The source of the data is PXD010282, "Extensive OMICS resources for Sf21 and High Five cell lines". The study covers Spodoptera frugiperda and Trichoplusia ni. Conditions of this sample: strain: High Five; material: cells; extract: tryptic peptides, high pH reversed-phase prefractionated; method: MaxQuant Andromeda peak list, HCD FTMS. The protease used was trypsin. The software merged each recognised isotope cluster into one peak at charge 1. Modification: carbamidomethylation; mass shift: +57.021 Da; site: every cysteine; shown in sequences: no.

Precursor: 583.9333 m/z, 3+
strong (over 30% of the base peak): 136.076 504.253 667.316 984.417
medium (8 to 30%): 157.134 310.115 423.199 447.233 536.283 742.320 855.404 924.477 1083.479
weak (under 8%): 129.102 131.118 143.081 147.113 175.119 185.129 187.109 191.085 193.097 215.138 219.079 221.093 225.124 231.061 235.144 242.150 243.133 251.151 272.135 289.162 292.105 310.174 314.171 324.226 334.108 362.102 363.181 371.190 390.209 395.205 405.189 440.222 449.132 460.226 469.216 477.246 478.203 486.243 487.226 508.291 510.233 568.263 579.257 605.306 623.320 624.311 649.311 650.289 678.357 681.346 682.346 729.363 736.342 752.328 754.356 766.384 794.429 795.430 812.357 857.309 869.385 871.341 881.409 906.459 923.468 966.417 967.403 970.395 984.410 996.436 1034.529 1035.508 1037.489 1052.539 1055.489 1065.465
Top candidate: GDHIISMDDVYGGTNR (firm)
PTMs: none
Calculated monoisotopic mass: 1748.7788 Da
Precursor error: -0.4 ppm
Matched intensity: 63%
Measured neutral mass: 1748.778 Da
Interpreted peaks: 175.12 is y1 | 289.16 is y2 | 390.21 is y3 | 447.23 is y4 | 504.25 is y5 | 667.32 is y6 | 766.38 is y7 | 881.41 is y8 | 996.44 is y9 | 310.12 is b3 | 423.20 is b4 | 536.28 is b5 | 623.32 is b6 | 754.36 is b7 | 869.39 is b8 | 984.41 is b9 | 1083.48 is b10 | 272.14 is y2-NH3 | 486.24 is y5-H2O | 487.23 is y5-NH3 | 649.31 is y6-H2O | 650.29 is y6-NH3 | 292.11 is b3-H2O | 405.19 is b4-H2O | 605.31 is b6-H2O | 736.34 is b7-H2O | 1065.47 is b10-H2O | 395.21 is a4 | 508.29 is a5 | 1055.49 is a10 | 191.09 is internal-SM-CO | 193.10 is internal-YG-CO | 219.08 is internal-SM | 221.09 is internal-YG | 231.06 is internal-DD | 251.15 is internal-HI | 334.11 is internal-SMD | 362.10 is internal-MDD | 449.13 is internal-SMDD | 136.08 is imm. Y